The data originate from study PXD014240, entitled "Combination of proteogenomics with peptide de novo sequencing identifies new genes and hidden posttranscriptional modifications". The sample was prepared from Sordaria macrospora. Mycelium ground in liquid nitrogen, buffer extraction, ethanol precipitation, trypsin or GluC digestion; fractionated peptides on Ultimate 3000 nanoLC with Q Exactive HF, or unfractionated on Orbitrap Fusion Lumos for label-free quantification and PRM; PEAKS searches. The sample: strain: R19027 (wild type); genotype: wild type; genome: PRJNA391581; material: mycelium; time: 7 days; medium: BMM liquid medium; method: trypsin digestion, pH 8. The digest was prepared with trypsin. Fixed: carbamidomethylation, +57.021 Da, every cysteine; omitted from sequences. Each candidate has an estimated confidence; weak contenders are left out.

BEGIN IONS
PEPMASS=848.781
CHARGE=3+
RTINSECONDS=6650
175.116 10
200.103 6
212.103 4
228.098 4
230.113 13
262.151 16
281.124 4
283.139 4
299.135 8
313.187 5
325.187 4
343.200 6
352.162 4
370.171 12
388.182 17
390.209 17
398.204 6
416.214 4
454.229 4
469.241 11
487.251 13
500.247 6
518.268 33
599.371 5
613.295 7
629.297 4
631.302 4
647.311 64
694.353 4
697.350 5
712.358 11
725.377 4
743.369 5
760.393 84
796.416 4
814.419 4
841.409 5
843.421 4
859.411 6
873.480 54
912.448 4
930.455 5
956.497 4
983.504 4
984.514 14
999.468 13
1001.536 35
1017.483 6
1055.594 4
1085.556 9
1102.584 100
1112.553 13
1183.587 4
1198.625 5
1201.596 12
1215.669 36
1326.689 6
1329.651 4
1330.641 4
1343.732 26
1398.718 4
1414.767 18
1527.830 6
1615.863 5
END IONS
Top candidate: AASSAVGSVEASLAQITQLLEQQSR [near certain, 99%]
Modifications: none; Intensity explained: 88%; Backbone bonds with an ion: 19 of 24; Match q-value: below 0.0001; Protein match: Coronin (SMACR_02227, A0A8S8ZN49); Location: 537-561; Species: Sordaria macrospora; Precursor neutral mass: 2543.321 Da; Specificity: one end was not made by the enzyme; Residues the ladder does not order: A1-S3, S4-A5, G7-S8, V9-E10
Fragment annotation:
175.116  y1
200.103  int AQ
212.103  b3-H2O
230.113  b3
262.151  y2
299.135  b4-H2O
313.187  int LAQ
325.187  int QIT-H2O
343.200  int QIT
370.171  b5-H2O
388.182  b5
390.209  y3
469.241  b6-H2O
487.251  b6
518.268  y4
613.295  b8-H2O
629.297  y5-H2O
631.302  b8
647.311  y5
712.358  b9-H2O
743.369  y6-NH3
760.393  y6
841.409  b10-H2O
859.411  b10
873.480  y7
912.448  b11-H2O
930.455  b11
984.514  y8-NH3
999.468  b12-H2O
1001.536  y8
1017.483  b12
1085.556  y9-NH3
1102.584  y9
1112.553  b13-H2O
1183.587  b14-H2O
1201.596  b14
1215.669  y10
1326.689  y11-NH3
1329.651  b15
1343.732  y11
1414.767  y12
1527.830  y13